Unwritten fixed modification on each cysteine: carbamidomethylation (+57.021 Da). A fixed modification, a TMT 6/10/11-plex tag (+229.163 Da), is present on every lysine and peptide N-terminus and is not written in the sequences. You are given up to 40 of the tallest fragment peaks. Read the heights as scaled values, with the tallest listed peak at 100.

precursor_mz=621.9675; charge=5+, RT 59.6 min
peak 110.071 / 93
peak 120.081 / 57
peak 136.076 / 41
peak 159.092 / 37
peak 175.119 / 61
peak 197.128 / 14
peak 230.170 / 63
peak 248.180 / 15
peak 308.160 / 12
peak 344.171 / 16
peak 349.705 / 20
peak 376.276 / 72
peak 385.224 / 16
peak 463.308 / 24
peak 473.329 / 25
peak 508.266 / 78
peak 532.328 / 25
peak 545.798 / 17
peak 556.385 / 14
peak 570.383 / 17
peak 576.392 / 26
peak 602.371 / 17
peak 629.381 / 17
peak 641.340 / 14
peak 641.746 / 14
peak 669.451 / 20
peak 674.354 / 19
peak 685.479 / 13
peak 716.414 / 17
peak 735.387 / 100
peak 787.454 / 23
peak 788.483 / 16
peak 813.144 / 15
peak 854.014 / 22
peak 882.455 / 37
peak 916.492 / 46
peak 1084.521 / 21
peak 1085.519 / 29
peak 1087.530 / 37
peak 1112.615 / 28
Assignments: 110.071 is imm. H, 175.119 is y1, 230.170 is tag ion, 532.328 is y4, 556.385 is b6^2+, 641.746 is b11^3+, 813.144 is b16^3+, 1084.521 is y9
Ranked matches:
1. IANLLKPDKEIVQDGDHMIIR - very likely
Formula: C130[13C]12H240N33[15N]3O38S
Calculated monoisotopic mass: 3104.7989 Da
Precursor mass error: +0.7 ppm
Intensity explained: 25%
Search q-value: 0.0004
Protein match: Retinol-binding protein 1 (Rbp1, Q00915)
Location: 33-53
Organism: Mus musculus
Order taken from the database: I1-K6, P7-I11, Q13-D16, M18-I20

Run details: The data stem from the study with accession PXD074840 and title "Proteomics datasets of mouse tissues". The sample was prepared from Mus musculus. The sample: strain: C57BL/6N; sex: male and female mixed in TMT set. Proteolytic enzyme: trypsin. Spectra from Orbitrap Exploris 240, fragmentation method HCD.